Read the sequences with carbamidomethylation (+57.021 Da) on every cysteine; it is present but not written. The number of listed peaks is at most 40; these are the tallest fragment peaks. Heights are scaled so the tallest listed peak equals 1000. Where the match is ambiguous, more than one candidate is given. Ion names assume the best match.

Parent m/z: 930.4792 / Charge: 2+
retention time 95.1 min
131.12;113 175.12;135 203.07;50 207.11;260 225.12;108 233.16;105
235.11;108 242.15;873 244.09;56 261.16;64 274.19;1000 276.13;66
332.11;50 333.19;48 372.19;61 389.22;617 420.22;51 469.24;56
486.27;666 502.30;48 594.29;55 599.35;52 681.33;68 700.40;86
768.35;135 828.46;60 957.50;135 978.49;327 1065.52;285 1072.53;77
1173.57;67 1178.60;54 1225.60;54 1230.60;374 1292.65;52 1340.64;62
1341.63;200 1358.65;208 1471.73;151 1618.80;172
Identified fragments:
175.12	y1
225.12	b2-NH3
233.16	int(FI-CO)
242.15	b2
261.16	int(FI)
274.19	y2
276.13	int(QF)
372.19	b3-NH3
389.22	b3
469.24	y4-NH3
486.27	y4
502.30	b4
599.35	y5
700.40	y6
828.46	y7
957.50	y8
1072.53	y9
1173.57	y10
1230.60	y11
1340.64	y12-H2O
1341.63	y12-NH3
1358.65	y12
1471.73	b13
1618.80	y14
Candidate: IQFIQGTDEQTIPDVR (very high)
Modifications: none; Explained intensity: 75%; Neutral mass: 1858.944 Da; Residues the ladder does not order: I1-Q2

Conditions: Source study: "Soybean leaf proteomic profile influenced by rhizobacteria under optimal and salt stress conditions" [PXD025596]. The sample material stems from Glycine max. Conditions of this sample: material: leaf; setting: growth chamber, vermiculite; time: 28 days after planting. Protease used: trypsin. Instrument = Q Exactive HF.